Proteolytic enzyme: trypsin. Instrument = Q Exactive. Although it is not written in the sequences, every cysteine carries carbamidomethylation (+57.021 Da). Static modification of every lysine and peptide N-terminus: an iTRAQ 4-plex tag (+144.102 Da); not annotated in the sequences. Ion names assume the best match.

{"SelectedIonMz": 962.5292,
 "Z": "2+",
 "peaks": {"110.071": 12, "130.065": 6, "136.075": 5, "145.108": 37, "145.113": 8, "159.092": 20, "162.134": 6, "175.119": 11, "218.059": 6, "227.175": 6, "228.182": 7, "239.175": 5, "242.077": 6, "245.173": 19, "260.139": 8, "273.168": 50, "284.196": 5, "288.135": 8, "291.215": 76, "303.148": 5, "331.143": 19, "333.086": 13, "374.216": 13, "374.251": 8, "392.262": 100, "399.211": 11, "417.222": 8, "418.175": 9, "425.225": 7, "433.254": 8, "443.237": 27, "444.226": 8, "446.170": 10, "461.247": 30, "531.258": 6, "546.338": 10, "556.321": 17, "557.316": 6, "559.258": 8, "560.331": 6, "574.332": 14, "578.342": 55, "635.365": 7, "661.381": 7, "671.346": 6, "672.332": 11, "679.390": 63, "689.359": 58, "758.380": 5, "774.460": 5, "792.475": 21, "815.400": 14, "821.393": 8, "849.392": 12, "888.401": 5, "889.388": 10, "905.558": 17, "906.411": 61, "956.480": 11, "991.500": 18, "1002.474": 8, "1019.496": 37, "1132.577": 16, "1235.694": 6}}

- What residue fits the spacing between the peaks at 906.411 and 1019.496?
  Between the peaks lies a gap of 113.085, matching leucine or isoleucine (L/I), for which the residue mass is 113.084.

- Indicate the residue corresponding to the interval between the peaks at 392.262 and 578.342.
  The observed gap, 186.080, agrees with the residue mass of tryptophan (W), 186.079.

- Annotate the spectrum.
  - y1+, 291.215
- y2+, 392.262
- y3+, 578.342
- y4+, 679.390
- y5+, 792.475
- y6+, 905.558
- y9+, 1235.694
- b1+, 273.168
- b2+, 374.216
- b3+, 461.247
- b4+, 574.332
- b5+, 689.359
- b6+, 849.392
- b7+, 906.411
- b8+, 1019.496
- b9+, 1132.577
- y2-H2O+, 374.251
- y3-H2O+, 560.331
- y4-H2O+, 661.381
- y5-H2O+, 774.460
- b3-H2O+, 443.237
- b3-NH3+, 444.226
- b4-H2O+, 556.321
- b5-H2O+, 671.346
- b5-NH3+, 672.332
- b7-H2O+, 888.401
- b7-NH3+, 889.388
- b8-NH3+, 1002.474
- a1+, 245.173
- a3+, 433.254
- a4+, 546.338
- a6+, 821.393
- a8+, 991.500
- int(CG), 218.059
- int(IL), 227.175
- int(TW-CO), 260.139
- int(GIL), 284.196
- int(TW), 288.135
- int(CGI), 331.143
- int(DCG), 333.086
- int(LDCG), 446.170
- Imm-W, 159.092
- cleaved tag, 145.108

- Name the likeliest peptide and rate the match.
  QTSLDCGILITWTK
Confidence: 99%
Other possibilities: none close

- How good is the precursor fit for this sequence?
  Referenced to the computed m/z of 962.5262, the error is +3.1 ppm.

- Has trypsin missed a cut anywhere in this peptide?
  Zero.